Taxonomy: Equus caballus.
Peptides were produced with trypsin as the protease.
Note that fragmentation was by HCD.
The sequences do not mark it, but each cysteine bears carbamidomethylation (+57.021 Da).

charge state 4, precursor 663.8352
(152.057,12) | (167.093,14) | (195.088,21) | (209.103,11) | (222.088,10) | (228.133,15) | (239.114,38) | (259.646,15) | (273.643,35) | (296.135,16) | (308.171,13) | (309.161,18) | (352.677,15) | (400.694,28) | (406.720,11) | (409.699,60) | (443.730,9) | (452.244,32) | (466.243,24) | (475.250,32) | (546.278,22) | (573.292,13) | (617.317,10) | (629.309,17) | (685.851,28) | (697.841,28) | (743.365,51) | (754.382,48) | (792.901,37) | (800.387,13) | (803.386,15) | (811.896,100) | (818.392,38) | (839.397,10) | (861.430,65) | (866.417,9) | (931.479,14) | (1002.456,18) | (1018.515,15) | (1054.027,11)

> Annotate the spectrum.
internal HG-28 = 167.093, internal HG = 195.088, internal HA = 209.103, internal NI = 228.133, b(2) = 239.114, b(5)^2+ = 273.643, b(3) = 296.135, internal HGI = 308.171, b(6)^2+ = 309.161, b(7)^2+ = 352.677, b(8)-18^2+ = 400.694, b(8)^2+ = 409.699, b(9)^2+ = 466.243, y(7)^2+ = 475.250, b(5) = 546.278, b(11)^2+ = 573.292, b(6) = 617.317, y(11)^2+ = 697.841, y(12)^2+ = 754.382, b(8)-18 = 800.387, y(13)-17^2+ = 803.386, y(13)^2+ = 811.896, b(8) = 818.392, y(14)^2+ = 861.430, b(9) = 931.479, y(17)^2+ = 1018.515, y(18)^2+ = 1054.027

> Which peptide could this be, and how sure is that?
THGIHASNIVDLTQTDRCLHARH
How sure: 99%
Other candidates: none

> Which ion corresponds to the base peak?
The ion at m/z 811.896 is y(13)^2+, corresponding to the last 13 residues (DLTQTDRCLHARH), charge 2+.

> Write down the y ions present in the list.
y7, y11, y12, y13, y14, y17 and y18.

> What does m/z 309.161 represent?
Ion: b(6)^2+. m/z: 309.161. Corresponds to the first 6 residues (THGIHA), charge 2+.